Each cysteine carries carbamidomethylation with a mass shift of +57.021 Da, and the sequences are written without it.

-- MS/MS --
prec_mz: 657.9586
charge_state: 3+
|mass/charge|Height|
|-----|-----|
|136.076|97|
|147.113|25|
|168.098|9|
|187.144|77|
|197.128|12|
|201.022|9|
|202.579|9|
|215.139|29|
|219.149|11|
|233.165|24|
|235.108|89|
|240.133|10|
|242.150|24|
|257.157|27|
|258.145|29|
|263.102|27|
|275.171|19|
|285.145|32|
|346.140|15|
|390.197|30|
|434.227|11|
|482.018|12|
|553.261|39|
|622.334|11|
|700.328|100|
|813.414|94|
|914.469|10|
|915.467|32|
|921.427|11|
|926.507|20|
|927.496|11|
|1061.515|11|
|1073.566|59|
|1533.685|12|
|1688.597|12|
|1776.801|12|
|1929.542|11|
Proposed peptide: DFTANDGSSYTIFYDQK, probability 99%
Theoretical neutral mass: 1970.8534 Da
Error: +0.3 ppm
Intensity explained: 65%
Bonds covered: 8 of 16
Precursor neutral mass: 1970.854 Da
Residues whose order the peaks leave open: D1-F2, T3-Y10
Peak annotations:
mz,ion
147.113,y1
275.171,y2
390.197,y3
553.261,y4
700.328,y5
813.414,y6
914.469,y7
263.102,b2
258.145,y2-17
346.140,b3-18
235.108,a2
187.144,internal TI-28
197.128,internal TI-18
215.139,internal TI
136.076,imm. Y

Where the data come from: Derived from Flavobacterium johnsoniae. The sample: strain: CJ1827 (streptomycin-resistant derivative of ATCC 17061); material: cell lysate; medium: Casitone Yeast Extract (CYE); extract: anti-GFP co-immunoprecipitation after DSSO cross-linking. Proteolytic enzyme: trypsin. MS used: Q Exactive Plus. Processing: isotope clusters collapsed and converted to charge 1; other peaks left as measured.